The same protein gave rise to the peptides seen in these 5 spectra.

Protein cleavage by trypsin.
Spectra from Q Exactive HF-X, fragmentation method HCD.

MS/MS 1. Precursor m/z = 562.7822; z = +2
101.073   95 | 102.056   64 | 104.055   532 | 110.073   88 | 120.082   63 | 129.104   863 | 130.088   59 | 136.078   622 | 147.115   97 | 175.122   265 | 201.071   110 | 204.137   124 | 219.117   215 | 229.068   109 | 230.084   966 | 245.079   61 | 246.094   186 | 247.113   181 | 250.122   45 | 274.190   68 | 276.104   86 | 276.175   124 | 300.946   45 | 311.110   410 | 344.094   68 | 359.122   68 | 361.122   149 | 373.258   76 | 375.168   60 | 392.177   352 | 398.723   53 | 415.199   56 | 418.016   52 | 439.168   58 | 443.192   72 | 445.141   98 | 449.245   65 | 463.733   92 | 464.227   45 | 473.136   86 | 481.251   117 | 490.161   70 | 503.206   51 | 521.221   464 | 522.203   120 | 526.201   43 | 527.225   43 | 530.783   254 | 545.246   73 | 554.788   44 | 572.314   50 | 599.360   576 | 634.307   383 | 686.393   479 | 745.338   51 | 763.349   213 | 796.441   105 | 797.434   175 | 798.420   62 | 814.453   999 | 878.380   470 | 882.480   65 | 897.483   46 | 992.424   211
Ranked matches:
1) YM[Oxidation]QSPEVVR, near certain
Ion assignments: 814.453 is y7 | 136.078 is Y immonium | 599.360 is y5 | 104.055 is M immonium | 686.393 is y6 | 311.110 is b2 | 175.122 is y1 | 530.783 is precursor-CH4SO++ | 247.113 is b2-CH4SO | 797.434 is y7-NH3 | 481.251 is y8++ | 796.441 is y7-H2O | 101.073 is Q immonium | 373.258 is y3 | 274.190 is y2 | 102.056 is E immonium | 439.168 is b3 | 398.723 is y7-H2O++ | 526.201 is b4
Probable second peptide in the scan: MNDEIEGC[Carbamidomethyl]R, 2+, precursor 562.24. Ions: 246.094 is b2 | 361.122 is b3 | 392.177 is y3 | 521.221 is y4 | 634.307 is y5 | 763.349 is y6 | 878.380 is y7 | 992.424 is y8

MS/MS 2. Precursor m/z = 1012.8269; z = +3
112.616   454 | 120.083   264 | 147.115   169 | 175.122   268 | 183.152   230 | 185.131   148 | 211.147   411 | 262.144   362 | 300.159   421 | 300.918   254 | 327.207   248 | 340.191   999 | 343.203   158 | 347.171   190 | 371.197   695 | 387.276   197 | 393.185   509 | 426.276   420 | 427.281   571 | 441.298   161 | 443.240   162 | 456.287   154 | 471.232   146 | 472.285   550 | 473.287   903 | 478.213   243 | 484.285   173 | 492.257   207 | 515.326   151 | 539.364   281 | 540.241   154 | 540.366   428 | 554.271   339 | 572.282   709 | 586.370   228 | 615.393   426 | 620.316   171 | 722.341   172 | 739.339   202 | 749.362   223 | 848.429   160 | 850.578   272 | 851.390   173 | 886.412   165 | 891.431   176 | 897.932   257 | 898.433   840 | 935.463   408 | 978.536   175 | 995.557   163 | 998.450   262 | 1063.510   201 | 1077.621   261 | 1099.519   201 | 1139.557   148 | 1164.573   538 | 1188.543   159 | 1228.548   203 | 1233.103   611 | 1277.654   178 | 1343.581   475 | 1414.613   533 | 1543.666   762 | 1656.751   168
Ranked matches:
1) MTPLEPPTEDQAFSSQLTQSVEQVMDK, near certain
Ion assignments: 340.191 is int PLE | 572.282 is b5 | 1233.103 is y22++ | 1164.573 is y10 | 393.185 is y3 | 935.463 is y8 | 262.144 is y2 | 554.271 is b5-H2O | 120.083 is F immonium | 749.362 is y6 | 492.257 is y4 | 1277.654 is y11 | 620.316 is y5 | 147.115 is y1 | 443.240 is b4 | 848.429 is y7 | 343.203 is int QLT | 540.241 is int PPTED

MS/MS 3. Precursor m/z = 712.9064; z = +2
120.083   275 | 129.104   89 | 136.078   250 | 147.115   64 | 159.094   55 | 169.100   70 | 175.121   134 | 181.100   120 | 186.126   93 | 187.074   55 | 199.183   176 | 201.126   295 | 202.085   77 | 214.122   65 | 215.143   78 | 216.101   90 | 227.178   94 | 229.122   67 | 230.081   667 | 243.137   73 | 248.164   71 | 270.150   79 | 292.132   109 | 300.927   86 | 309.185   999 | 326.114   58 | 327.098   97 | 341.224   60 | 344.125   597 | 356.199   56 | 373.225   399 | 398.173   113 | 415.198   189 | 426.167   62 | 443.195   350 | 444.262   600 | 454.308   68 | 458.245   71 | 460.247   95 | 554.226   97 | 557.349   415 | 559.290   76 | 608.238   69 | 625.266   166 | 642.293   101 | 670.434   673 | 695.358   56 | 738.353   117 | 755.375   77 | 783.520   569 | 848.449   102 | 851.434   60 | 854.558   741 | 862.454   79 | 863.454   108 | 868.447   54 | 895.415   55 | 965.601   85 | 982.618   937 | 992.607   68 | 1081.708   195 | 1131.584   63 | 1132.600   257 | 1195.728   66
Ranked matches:
1) NDNVQAIIIAPTR, near certain
Ion assignments: 982.618 is y9 | 854.558 is y8 | 670.434 is y6 | 230.081 is b2 | 444.262 is y4 | 344.125 is b3 | 783.520 is y7 | 557.349 is y5 | 373.225 is y3 | 443.195 is b4 | 415.198 is a4 | 199.183 is int II-CO | 625.266 is b6-NH3 | 175.121 is y1 | 738.353 is b7-NH3 | 642.293 is b6 | 327.098 is b3-NH3 | 554.226 is b5-NH3 | 227.178 is int II | 186.126 is int NV-CO | 270.150 is int APT | 202.085 is a2 | 755.375 is b7 | 169.100 is int AP | 1195.728 is y11 | 214.122 is int NV | 426.167 is b4-NH3 | 851.434 is b8-NH3 | 326.114 is b3-H2O | 356.199 is y3-NH3

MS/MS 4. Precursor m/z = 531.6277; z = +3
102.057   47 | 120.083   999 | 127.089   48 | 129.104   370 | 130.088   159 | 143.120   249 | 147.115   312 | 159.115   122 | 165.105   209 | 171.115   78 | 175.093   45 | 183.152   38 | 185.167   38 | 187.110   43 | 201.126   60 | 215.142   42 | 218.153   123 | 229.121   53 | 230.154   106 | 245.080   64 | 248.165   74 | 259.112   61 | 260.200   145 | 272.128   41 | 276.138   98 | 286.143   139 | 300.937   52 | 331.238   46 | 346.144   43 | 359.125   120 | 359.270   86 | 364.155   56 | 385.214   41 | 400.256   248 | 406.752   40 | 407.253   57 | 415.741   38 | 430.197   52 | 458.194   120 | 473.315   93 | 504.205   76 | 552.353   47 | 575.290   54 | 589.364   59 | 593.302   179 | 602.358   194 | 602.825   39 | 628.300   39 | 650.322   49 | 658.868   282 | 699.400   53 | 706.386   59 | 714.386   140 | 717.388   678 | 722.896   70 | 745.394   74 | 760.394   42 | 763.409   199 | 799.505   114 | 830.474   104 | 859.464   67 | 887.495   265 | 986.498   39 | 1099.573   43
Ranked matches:
1) TKFSELGLDENVLK, very likely
Ion assignments: 120.083 is F immonium | 717.388 is y6 | 129.104 is y1-H2O | 147.115 is y1 | 887.495 is y8 | 143.120 is int LG-CO | 763.409 is b7 | 602.358 is y5 | 593.302 is b5 | 130.088 is y1-NH3 | 260.200 is y2 | 286.143 is int GLD | 359.125 is int DEN | 458.194 is int DENV | 230.154 is b2 | 830.474 is y7 | 473.315 is y4 | 359.270 is y3 | 171.115 is int LG | 745.394 is b7-H2O | 859.464 is b8-NH3 | 245.080 is int DE | 201.126 is int LD-CO | 706.386 is b6 | 364.155 is int FSE | 575.290 is b5-H2O | 229.121 is int LD | 102.057 is E immonium | 346.144 is int FSE-H2O | 415.741 is y7++

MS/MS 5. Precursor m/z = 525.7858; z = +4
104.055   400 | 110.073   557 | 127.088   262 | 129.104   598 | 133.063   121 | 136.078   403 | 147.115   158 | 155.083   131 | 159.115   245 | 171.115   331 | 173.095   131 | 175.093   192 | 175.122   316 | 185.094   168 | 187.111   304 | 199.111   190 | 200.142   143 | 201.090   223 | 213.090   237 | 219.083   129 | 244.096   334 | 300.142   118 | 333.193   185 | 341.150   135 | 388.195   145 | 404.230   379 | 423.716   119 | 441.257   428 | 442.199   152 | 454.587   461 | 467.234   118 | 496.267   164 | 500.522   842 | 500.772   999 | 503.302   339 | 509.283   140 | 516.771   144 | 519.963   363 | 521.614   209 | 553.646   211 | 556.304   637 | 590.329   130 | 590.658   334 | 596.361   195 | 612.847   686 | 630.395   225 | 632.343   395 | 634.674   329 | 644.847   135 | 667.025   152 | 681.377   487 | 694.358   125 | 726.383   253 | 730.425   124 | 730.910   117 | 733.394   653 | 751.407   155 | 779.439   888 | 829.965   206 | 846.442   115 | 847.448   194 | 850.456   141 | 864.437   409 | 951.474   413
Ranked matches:
1) TPDQTPVHITEERPLPNR, near certain
Ion assignments: 500.772 is y17++++ iso1 | 779.439 is y13++ | 500.522 is y17++++ | 612.847 is y10++ | 556.304 is y9++ | 110.073 is H immonium | 681.377 is y11++ | 454.587 is y11+++ | 441.257 is y7++ | 519.963 is y13+++ | 171.115 is a2 | 634.674 is y16+++ | 175.122 is y1 | 553.646 is y14+++ | 829.965 is y14++ | 596.361 is y5 | 199.111 is b2 | 667.025 is y17+++ | 442.199 is b4 | 341.150 is int PDQ | 730.910 is y12++
Probable second peptide in the scan: VSMTEVAGTR, 2+, precursor 525.77. Ions: 187.111 is b2 | 333.193 is y3 | 404.230 is y4 | 503.302 is y5 | 632.343 is y6 | 733.394 is y7 | 864.437 is y8 | 951.474 is y9

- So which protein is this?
  DEAD-box ATP-dependent RNA helicase CshA (cshA, A0A2X0QDV6, Brochothrix thermosphacta).

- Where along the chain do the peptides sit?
  TKFSELGLDENVLK (2-15), NDNVQAIIIAPTR (68-80), YMQSPEVVR (196-204), MTPLEPPTEDQAFSSQLTQSVEQVMDK (363-389), TPDQTPVHITEERPLPNR (425-442).

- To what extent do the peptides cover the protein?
  Residue count: 81 covered of 516 total (16%).